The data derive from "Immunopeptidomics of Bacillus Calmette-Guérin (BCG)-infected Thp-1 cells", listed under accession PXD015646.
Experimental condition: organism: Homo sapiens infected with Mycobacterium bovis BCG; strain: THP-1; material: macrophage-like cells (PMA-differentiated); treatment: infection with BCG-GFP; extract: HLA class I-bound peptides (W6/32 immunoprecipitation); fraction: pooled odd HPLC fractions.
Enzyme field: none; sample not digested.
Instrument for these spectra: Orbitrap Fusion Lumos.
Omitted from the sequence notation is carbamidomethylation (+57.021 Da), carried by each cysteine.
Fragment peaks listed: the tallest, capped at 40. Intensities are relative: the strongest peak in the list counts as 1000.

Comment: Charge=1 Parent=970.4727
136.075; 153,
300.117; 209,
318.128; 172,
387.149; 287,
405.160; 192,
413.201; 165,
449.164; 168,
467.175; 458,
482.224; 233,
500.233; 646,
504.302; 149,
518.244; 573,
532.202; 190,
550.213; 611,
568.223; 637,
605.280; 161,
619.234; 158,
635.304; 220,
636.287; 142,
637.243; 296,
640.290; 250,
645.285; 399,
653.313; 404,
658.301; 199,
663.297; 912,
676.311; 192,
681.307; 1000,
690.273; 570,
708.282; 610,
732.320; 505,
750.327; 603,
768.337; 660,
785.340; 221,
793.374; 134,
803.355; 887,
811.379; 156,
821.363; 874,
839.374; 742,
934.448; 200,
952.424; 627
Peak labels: 504.302 (y5+); 467.175 (b4+); 568.223 (b5+ +T); 681.307 (b6+ +L); 768.337 (b7+ +S); 839.374 (b8+ +A); 449.164 (b4-H2O+); 550.213 (b5-H2O+); 663.297 (b6-H2O+); 750.327 (b7-H2O+); 821.363 (b8-H2O+); 653.313 (a6+); 811.379 (a8+); 300.117 (TDT-H2O internal); 318.128 (TDT internal); 405.160 (STDT internal); 136.075 (Y immonium)
Assignment: YSTDTLSAL [0.99]
Modifications: none; Molecular formula: C42H67N9O17; Calculated mass: 969.4655 Da; Precursor mass error: -0.1 ppm; Cleavages seen: 5 of 8; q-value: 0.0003; Measured neutral mass: 969.465 Da